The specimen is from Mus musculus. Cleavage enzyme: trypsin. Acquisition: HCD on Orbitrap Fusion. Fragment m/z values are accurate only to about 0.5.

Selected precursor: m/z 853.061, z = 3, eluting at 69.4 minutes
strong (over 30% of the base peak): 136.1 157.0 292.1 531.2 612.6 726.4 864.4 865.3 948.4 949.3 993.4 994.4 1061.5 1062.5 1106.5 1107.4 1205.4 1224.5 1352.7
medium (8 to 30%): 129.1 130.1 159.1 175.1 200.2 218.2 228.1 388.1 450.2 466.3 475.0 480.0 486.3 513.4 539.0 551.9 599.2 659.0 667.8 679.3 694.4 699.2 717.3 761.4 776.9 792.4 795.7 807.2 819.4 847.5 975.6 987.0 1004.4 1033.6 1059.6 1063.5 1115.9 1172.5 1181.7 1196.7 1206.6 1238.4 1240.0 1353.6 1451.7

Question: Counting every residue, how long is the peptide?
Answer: Residue count: 22.

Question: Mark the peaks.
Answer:
  129.1 y1-H2O
  130.1 y1-NH3
  136.1 imm Y
  175.1 y3²⁺
  200.2 y2-H2O
  218.2 y2
  450.2 y4
  475.0 b8²⁺
  531.2 b9²⁺
  612.6 b10²⁺
  667.8 y12²⁺ or b11-H2O²⁺
  679.3 y6
  717.3 b12-H2O²⁺
  726.4 b12²⁺
  819.4 b7
  847.5 b14²⁺
  864.4 y8
  865.3 y8 isotope
  948.4 b8
  949.3 b8 isotope
  993.4 y9
  994.4 y9 isotope
  1061.5 b9
  1062.5 b9 isotope
  1106.5 y10
  1107.4 y10 isotope
  1205.4 y11
  1224.5 b10
  1352.7 b11
  1353.6 b11 isotope
  1451.7 b12

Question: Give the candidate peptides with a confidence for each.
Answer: {"SRESETEELYQVIEGQNDTMAK": "99%"}

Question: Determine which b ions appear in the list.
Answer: b7, b8, b9, b10, b11, b12 and b14.

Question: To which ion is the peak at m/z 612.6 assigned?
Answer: The peak at m/z 612.6 is the ion b10²⁺, which here means the first 10 residues (SRESETEELY), charge 2+.

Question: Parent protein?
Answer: Myomegalin (Pde4dip, Q80YT7), residues 292 to 313.